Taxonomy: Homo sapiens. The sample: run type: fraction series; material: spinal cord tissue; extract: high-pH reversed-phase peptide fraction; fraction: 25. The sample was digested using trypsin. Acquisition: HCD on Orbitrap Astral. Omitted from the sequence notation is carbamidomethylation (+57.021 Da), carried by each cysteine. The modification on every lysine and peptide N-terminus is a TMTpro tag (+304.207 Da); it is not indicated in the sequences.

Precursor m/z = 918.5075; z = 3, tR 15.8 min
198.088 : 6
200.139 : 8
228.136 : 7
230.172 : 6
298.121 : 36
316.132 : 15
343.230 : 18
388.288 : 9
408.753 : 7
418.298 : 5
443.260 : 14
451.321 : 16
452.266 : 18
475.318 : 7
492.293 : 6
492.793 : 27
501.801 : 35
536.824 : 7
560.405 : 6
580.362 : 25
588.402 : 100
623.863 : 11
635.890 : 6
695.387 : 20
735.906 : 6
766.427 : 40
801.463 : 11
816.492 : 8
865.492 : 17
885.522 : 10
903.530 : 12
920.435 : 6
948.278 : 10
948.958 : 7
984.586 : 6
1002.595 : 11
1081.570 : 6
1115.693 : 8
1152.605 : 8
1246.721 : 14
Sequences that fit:
1. LGIPMSVLMGANIASEVADEK: 0.99
Formula: C108[13C]14H207N25[15N]4O37S2
Calculated mass: 2752.5000 Da
Intensity explained: 65%
Cleavages seen: 15 of 20
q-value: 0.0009
From protein: Glycerol-3-phosphate dehydrogenase [NAD(+)], cytoplasmic (GPD1, P21695)
Protein positions: 140-160
Protein's organism: Homo sapiens
Neutral mass: 2752.501 Da
Order not fixed by the main ion series: P4-M5, G10-I13, S15-E16
Marked peaks:
198.088 : 6 ?
200.139 : 8 int NI-CO
228.136 : 7 int NI
230.172 : 6 ?
298.121 : 36 int PMS-H2O
316.132 : 15 int PMS
343.230 : 18 ?
388.288 : 9 ?
408.753 : 7 ?
418.298 : 5 b1
443.260 : 14 ?
451.321 : 16 y1
452.266 : 18 ?
475.318 : 7 b2
492.293 : 6 ?
492.793 : 27 ?
501.801 : 35 ?
536.824 : 7 ?
560.405 : 6 a3
580.362 : 25 y2
588.402 : 100 b3
623.863 : 11 ?
635.890 : 6 ?
695.387 : 20 y3
735.906 : 6 ?
766.427 : 40 y4
801.463 : 11 ?
816.492 : 8 b5
865.492 : 17 y5
885.522 : 10 b6-H2O
903.530 : 12 b6
920.435 : 6 ?
948.278 : 10 ?
948.958 : 7 ?
984.586 : 6 b7-H2O
1002.595 : 11 b7
1081.570 : 6 y7
1115.693 : 8 b8
1152.605 : 8 y8
1246.721 : 14 b9